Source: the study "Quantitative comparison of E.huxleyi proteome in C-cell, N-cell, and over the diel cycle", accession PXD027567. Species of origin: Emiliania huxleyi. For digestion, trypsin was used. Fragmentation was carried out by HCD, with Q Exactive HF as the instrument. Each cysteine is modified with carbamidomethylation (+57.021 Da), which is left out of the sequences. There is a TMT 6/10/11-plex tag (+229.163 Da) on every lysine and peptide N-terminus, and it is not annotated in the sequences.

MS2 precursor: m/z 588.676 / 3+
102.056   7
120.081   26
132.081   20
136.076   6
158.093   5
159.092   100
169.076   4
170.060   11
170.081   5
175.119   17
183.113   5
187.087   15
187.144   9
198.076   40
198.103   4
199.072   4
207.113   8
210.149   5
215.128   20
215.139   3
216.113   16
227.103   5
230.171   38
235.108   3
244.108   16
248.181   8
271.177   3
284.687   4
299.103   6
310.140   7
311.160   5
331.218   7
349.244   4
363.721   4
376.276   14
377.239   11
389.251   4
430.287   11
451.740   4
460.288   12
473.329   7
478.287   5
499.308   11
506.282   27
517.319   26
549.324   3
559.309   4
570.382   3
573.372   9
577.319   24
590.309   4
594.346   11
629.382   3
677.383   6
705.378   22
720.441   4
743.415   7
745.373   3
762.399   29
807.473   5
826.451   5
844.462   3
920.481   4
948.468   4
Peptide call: TVSPETLSFLATLR, 99%
Modified residues: only the fixed ones; Intensity explained: 28%
Identified fragments:
175.119 → y1 +R
389.251 → y3 +TL
460.288 → y4 +A
573.372 → y5 +L
720.441 → y6 +F
807.473 → y7 +S
331.218 → b1 +T
430.287 → b2 +V
517.319 → b3 +S
743.415 → b5 +PE
844.462 → b6 +T
158.093 → y1-NH3
271.177 → y2-NH3
499.308 → b3-H2O
826.451 → b6-H2O
102.056 → imm E
120.081 → imm F
230.171 → tag ion